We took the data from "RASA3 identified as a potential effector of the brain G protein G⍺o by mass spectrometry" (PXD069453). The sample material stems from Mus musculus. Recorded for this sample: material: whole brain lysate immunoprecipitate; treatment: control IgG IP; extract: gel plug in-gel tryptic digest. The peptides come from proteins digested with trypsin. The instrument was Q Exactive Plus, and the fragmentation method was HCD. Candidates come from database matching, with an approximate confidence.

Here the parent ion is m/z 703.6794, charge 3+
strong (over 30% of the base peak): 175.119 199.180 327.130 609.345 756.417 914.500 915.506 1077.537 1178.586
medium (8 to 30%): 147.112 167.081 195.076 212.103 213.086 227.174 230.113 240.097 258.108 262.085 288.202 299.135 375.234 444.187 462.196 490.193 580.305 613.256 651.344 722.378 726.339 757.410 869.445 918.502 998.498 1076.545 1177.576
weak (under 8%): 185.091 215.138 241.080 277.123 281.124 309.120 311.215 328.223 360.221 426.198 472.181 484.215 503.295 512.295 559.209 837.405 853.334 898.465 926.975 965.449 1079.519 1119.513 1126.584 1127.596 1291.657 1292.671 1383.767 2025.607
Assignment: QEPGSNQEIKEFAAGYNVK
Est. probability: 0.99
Mods: none
Formula: C92H141N25O32
Monoisotopic mass: 2108.0174 Da
Precursor mass error: -0.5 ppm
Matched intensity: 19%
Measured neutral mass: 2108.016 Da
Residues whose order the peaks leave open: Q1-E2, P3-N6, Q7-I9, G15-Y16, N17-V18
Fragment annotation: 230.113 -> a2 | 998.498 -> y9 | 651.344 -> y6 | 240.097 -> b2-H2O | 258.108 -> b2 | 722.378 -> y7 | 613.256 -> b6 | 869.445 -> y8 | 147.112 -> y1 | 580.305 -> y5 | 241.080 -> b2-NH3 | 853.334 -> b8-NH3 | 1127.596 -> y10+i | 360.221 -> y3 | 1126.584 -> y10